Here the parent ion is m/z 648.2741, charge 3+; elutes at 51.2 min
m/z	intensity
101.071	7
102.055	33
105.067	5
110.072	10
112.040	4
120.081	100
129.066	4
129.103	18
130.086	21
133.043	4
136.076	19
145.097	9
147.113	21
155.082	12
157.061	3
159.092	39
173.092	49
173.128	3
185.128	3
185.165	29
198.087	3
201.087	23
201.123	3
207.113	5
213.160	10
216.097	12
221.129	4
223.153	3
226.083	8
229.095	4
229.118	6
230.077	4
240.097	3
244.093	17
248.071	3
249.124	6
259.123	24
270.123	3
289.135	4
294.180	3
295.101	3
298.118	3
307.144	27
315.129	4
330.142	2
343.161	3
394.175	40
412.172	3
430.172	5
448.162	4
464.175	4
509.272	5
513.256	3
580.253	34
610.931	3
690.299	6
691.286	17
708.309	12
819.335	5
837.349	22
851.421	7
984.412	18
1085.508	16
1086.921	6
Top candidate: AENEWNNTFEQWSC(cam)K
Certainty: 99%
Modifications: carbamidomethylation on C14 | Formula: C84H115N23O29S | Monoisotopic mass: 1941.7952 Da | Mass error: +2.7 ppm | Cleavages seen: 9 of 14 | Order taken from the database: A1-E2, E4-T8
Fragment assignments: immonium Q 101.071; immonium E 102.055; immonium F 120.081; y1-18 129.103; y1-17 130.086; immonium C(cam) 133.043; y1 147.113; immonium W 159.092; a2 173.092; NT-18 internal 198.087; b2 201.087; NT internal 216.097; TF-28 internal 221.129; EN-18 internal 226.083; NN internal 229.095; EN internal 244.093; SC(cam) internal 248.071; TF internal 249.124; y2-18 289.135; y2 307.144; b3 315.129; NNT internal 330.142; y3 394.175; NEW internal 430.172; y4 580.253; y5-18 690.299; y5-17 691.286; y5 708.309; y6-18 819.335; y6 837.349; y7 984.412

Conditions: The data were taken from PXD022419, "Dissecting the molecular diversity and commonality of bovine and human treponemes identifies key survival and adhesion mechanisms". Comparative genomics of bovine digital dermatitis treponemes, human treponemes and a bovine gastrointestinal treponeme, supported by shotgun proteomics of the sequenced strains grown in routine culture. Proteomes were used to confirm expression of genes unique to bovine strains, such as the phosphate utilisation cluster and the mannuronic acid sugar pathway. Enzyme: trypsin. Instrument used: Q Exactive.